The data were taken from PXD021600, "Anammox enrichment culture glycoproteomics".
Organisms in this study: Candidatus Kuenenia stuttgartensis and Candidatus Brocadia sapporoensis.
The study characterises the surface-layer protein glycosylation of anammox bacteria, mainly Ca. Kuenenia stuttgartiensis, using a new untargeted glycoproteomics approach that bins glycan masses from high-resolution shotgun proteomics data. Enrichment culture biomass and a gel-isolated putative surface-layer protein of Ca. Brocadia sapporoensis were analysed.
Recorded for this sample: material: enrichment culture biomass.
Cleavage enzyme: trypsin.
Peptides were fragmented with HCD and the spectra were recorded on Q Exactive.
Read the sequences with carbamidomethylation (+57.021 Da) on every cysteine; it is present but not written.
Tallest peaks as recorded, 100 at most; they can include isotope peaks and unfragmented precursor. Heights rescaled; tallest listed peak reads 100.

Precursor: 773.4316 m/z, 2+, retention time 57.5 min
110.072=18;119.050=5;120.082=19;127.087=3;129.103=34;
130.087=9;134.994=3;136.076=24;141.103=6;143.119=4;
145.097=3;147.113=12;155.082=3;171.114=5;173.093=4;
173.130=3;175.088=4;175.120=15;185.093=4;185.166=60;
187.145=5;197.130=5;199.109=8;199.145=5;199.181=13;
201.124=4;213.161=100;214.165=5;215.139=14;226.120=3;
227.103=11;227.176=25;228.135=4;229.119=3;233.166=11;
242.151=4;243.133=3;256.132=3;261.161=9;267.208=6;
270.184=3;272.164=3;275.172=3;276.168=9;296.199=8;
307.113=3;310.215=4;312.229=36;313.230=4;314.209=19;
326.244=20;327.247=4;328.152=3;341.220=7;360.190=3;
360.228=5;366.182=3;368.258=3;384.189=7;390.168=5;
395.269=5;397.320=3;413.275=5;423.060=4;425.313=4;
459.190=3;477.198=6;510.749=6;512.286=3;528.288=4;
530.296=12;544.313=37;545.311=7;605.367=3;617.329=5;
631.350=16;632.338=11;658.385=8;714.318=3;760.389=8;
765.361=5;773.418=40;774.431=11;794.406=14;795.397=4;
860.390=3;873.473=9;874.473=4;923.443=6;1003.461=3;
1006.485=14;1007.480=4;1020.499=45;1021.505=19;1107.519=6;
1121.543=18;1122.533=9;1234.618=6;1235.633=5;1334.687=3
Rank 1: unidentified
Precursor neutral mass: 1544.849 Da